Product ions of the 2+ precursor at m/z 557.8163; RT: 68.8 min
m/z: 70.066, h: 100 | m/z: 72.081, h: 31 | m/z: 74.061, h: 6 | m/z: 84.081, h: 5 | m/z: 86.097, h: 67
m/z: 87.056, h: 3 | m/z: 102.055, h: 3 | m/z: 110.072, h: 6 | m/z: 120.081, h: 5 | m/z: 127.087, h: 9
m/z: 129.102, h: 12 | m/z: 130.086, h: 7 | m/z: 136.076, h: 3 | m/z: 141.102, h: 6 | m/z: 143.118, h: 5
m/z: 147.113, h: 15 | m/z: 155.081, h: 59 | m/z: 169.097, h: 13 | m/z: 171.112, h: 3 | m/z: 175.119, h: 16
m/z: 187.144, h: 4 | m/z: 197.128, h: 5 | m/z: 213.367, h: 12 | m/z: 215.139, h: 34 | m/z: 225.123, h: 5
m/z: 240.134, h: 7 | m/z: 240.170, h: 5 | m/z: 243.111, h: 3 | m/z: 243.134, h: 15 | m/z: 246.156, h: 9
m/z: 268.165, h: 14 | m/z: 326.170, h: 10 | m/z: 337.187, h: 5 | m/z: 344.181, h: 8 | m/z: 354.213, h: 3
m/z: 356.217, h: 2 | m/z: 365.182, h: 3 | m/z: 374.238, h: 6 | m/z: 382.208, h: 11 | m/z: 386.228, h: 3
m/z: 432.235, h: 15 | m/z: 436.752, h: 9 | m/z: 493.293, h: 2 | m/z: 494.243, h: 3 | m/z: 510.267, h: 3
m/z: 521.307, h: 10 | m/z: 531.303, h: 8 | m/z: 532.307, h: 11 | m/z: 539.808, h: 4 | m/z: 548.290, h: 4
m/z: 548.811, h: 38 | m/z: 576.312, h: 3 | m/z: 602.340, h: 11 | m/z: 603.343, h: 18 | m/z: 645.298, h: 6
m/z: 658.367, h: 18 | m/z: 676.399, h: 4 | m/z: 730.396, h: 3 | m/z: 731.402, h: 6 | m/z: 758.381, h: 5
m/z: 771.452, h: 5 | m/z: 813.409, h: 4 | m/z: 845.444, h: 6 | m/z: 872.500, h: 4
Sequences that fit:
1. ELTIHFGGIK [0.99]
Modified residues: none
Error: -0.2 ppm
Measured neutral mass: 1113.618 Da
Interpreted peaks: imm(T) 74.061, imm(K-NH3) 84.081, imm(L/I) 86.097, a1 102.055, imm(H) 110.072, imm(F) 120.081, y1-H2O 129.102, y1-NH3 130.086, y1 147.113, a2 215.139, b2-H2O 225.123, b2 243.134, b3-H2O 326.170, b3 344.181, y4 374.238, y7^2+ 386.228, y8^2+ 436.752, y9^2+ 493.293, y5 521.307, prec-H2O^2+ 548.811, b5-H2O 576.312, y6 658.367, y7 771.452, y8 872.500

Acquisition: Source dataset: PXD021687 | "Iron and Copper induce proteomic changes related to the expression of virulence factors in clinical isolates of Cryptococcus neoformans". The sample derives from Cryptococcus neoformans VNI. Sample details: strain: clinical isolate 2807 (VNI); material: cytoplasmic protein extract of yeast cells; medium: minimal medium. For digestion, trypsin was used. Which instrument? Q Exactive HF.